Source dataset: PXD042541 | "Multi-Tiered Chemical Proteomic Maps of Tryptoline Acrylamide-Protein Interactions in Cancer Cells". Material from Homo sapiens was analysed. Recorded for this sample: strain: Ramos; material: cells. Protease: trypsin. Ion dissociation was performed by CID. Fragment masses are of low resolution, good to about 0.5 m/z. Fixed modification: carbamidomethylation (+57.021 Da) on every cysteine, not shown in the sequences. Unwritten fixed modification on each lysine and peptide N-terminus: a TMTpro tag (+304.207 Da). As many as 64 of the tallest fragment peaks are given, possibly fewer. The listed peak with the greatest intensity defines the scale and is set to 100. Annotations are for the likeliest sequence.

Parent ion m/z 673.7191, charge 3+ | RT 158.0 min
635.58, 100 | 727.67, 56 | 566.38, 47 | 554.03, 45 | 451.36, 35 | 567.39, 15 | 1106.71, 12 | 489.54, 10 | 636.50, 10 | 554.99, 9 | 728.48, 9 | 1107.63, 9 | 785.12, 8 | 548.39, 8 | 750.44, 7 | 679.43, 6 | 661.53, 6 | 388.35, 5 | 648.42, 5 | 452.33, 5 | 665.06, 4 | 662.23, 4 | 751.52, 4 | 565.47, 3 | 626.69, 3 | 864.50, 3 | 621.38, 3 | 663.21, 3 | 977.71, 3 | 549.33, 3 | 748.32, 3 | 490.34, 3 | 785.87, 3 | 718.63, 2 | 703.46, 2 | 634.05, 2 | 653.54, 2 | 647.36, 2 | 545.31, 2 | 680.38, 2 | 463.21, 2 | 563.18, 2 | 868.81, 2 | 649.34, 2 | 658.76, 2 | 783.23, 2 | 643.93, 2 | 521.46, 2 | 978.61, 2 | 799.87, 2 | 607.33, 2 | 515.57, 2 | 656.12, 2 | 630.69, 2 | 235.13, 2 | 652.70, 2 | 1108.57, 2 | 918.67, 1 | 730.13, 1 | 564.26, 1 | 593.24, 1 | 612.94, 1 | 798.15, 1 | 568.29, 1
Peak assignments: y1 = 451.36, y2 = 566.38, y3 = 679.43, y4 = 750.44, b3 = 648.42, b5 = 864.50, b6 = 977.71, b6++ = 489.54, b7 = 1106.71, b7++ = 554.03, b8++ = 635.58, b10++ = 727.67, b11++ = 785.12, y2-H2O = 548.39, y3-H2O = 661.53, y1 iso1 = 452.33, y2 iso1 = 567.39, b3 iso1 = 649.34, y3 iso1 = 680.38, y4 iso1 = 751.52, b6 iso1 = 978.61, b7 iso1 = 1107.63
Peptide call: MLVTDLEYALDK
How sure: 99%
Calculated monoisotopic mass: 2018.1255 Da
Bond coverage: 8 of 11
Protein: Nonsense-mediated mRNA decay factor SMG7 (SMG7, Q92540)
Position in protein: 43-54
Neutral mass: 2018.135 Da